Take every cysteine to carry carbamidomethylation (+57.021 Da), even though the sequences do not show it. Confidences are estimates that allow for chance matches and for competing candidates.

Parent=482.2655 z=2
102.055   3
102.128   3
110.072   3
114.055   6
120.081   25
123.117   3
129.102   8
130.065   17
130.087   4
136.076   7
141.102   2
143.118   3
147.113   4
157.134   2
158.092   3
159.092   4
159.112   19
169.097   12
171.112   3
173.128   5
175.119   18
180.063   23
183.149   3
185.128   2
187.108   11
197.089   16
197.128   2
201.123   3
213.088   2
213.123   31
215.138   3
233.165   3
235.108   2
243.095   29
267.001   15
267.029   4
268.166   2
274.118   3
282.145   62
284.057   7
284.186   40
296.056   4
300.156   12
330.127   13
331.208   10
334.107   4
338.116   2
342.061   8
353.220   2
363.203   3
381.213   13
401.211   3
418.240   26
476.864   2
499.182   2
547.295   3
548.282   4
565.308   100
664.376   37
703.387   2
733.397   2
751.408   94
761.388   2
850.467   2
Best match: [Acetyl]-AVSVFSGVR, 99%
Molecular formula: C43H70N12O13
Calculated mass: 962.5185 Da
Backbone bonds with an ion: 7 of 8
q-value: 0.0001
Protein match: Histone-arginine methyltransferase CARM1 (carm1, Q6DC04)
Residues: 2-10
Species: Danio rerio
Fragment matches:
y1 +R	175.119
y3 +GV	331.208
y4 +S	418.240
y5 +F	565.308
y6 +V	664.376
y7 +S	751.408
b1 +[Acetyl]-A	114.055
b2 +V	213.123
b3 +S	300.156
y1-NH3	158.092
y4-NH3	401.211
y5-H2O	547.295
y5-NH3	548.282
y7-H2O	733.397
b3-H2O	282.145
b4-H2O	381.213
a2	185.128
internal-VS-CO	159.112
internal-VS-H2O	169.097
internal-VS	187.108
internal-FS	235.108
immonium F	120.081

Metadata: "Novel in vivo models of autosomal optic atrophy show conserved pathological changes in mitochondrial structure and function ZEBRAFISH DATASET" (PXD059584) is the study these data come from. Sample: Danio rerio. The sample: material: larval heads. Proteins were cut into peptides with trypsin. Mass spectrometer: Q Exactive. The software merged each recognised isotope cluster into one peak at charge 1.